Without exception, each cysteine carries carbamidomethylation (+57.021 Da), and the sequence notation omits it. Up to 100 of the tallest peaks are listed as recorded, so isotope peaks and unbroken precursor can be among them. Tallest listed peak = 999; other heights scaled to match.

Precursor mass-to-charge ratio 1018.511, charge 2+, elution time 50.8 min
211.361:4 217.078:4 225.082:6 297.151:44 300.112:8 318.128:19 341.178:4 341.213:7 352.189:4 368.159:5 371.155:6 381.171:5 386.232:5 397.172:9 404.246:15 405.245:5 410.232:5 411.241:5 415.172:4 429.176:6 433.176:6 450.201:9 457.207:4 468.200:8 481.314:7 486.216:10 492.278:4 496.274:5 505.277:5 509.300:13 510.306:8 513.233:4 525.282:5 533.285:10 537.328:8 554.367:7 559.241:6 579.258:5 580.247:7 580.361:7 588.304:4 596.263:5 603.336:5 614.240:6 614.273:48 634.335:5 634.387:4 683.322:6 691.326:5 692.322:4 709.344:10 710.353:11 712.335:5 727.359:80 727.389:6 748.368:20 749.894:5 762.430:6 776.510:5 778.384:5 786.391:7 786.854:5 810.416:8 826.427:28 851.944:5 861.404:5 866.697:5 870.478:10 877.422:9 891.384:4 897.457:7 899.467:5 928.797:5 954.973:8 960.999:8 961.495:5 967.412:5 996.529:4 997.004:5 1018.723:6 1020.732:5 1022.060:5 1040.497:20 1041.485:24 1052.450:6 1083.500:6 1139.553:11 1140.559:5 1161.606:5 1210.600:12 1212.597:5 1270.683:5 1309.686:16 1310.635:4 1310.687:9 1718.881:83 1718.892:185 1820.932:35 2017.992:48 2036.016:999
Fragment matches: y3 +KEK = 404.246; y4 +E = 533.285; y5 +T = 634.335; y6 +N = 748.368; y7 +E = 877.422; y8 +Y = 1040.497; y9 +V = 1139.553; y10 +A = 1210.600; y11 +V = 1309.686; y15 = 1718.892; y17^2 +TT = 960.999; b2 +DT = 217.078; b3 +T = 318.128; b5 +PA = 486.216; b6 +Q = 614.273; b7 +I = 727.359; b8 +V = 826.427; b9 +A = 897.457; b10 +V = 996.529; y3-H2O = 386.232; b3-H2O = 300.112; b4-H2O = 397.172; b5-H2O = 468.200; b6-H2O = 596.263; b7-H2O = 709.344; precursor = 2036.016; y3 isotope = 405.245; y17^2 isotope = 961.495; y9 isotope = 1140.559; y11 isotope = 1310.687
Peptide candidates: {"DTTPAQIVAVYENTEKEK": "90%"}
Mods: none
Observed mass: 2035.007 Da
Order taken from the database: P4-A5, K16-K18

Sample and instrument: Enzyme used for proteolysis: trypsin.